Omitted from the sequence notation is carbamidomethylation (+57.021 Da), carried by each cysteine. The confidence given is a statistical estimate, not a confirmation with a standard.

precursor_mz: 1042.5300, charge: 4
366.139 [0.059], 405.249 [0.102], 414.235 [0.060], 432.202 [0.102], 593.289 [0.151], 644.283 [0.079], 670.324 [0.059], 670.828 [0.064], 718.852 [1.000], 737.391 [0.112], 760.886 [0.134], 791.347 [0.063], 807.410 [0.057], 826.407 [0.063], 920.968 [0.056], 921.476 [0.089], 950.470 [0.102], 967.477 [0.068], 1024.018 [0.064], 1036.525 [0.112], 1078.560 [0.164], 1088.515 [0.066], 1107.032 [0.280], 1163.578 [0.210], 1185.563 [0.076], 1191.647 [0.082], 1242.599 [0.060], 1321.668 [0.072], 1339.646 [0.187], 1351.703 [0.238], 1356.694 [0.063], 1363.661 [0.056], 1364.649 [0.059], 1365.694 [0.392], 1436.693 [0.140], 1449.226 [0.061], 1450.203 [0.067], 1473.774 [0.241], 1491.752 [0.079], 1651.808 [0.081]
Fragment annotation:
m/z 405.249: LPPP internal
m/z 432.202: y3
m/z 593.289: y10(2+)
m/z 644.283: y5
m/z 670.324: y12(2+)
m/z 670.828: y12(2+) iso1
m/z 718.852: y13(2+)
m/z 737.391: b13(2+)
m/z 791.347: y6
m/z 920.968: y17(2+)
m/z 921.476: y17(2+) iso1
m/z 950.470: b17(2+)
m/z 1088.515: y9
m/z 1107.032: b20(2+)
m/z 1163.578: b21(2+)
m/z 1185.563: y10
m/z 1242.599: y11
m/z 1339.646: y12
m/z 1356.694: b25-18(2+)
m/z 1365.694: b25(2+)
m/z 1436.693: y13
m/z 1473.774: b13
Peptide call: PRPRPTPSFPQPDEPAEPTDLPPPLPPGPPSIFPDCPR via the M+1 peak
Certainty: fairly confident
Protein: Prolargin (PRELP, P51888)
Position in protein: 38-75
Observed mass: 4166.091 Da (M+1 peak)
Stretches of unproven order: P1-D13, E14-E17, P18-D20, P22-L25, P30-I32, P34-D35, C36-R38

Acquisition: The origin of the sample is Homo sapiens. Peptides were produced with trypsin as the protease. The technique used to fragment the peptides was HCD.